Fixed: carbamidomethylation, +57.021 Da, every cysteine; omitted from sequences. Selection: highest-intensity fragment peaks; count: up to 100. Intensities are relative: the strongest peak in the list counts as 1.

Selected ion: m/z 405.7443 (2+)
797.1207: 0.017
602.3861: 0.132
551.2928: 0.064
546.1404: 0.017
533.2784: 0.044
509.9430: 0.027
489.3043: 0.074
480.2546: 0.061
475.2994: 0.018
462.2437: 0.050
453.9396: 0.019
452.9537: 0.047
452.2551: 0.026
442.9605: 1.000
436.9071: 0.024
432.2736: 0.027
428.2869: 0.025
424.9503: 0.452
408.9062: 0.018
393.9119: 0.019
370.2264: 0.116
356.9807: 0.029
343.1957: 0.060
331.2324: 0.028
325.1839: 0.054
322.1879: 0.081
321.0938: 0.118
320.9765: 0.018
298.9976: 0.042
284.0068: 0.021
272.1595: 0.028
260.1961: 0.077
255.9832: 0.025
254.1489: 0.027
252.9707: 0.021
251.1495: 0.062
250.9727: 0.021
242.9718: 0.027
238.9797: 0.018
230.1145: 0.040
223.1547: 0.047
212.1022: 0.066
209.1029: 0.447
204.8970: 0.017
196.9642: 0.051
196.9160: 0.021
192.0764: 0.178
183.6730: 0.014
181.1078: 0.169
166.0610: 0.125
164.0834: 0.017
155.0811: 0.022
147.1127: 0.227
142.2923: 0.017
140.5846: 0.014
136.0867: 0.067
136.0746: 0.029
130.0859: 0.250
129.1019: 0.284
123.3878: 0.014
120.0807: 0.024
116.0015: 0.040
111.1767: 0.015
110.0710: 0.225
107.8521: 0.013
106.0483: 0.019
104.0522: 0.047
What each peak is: 147.1127 [y1 +K]; 260.1961 [y2 +L]; 331.2324 [y3 +A]; 489.3043 [y5 +GT]; 602.3861 [y6 +L]; 370.2264 [y7++ +H]; 209.1029 [b2 +AH]; 322.1879 [b3 +L]; 480.2546 [b5 +GT]; 551.2928 [b6 +A]; 129.1019 [y1-H2O]; 130.0859 [y1-NH3]; 462.2437 [b5-H2O]; 533.2784 [b6-H2O]; 181.1078 [a2]; 212.1022 [GTA-H2O internal]; 230.1145 [GTA internal]; 254.1489 [LGT-H2O internal]; 272.1595 [LGT internal]; 343.1957 [LGTA internal]; 110.0710 [immonium H]
Plausible peptides: {"AHLGTALK": "high, 99%"}
Modified residues: none; Monoisotopic mass: 809.4759 Da; Precursor mass error: -2.3 ppm; Explained intensity: 46%; Cleavages seen: 6 of 7; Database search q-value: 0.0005; Protein: Small ribosomal subunit protein uS12 (RPS23, P62266); Location: 30-37; Measured neutral mass: 809.474 Da

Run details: Sample: Homo sapiens. The digesting enzyme was trypsin. Instrument = LTQ Orbitrap Velos; fragmentation = HCD.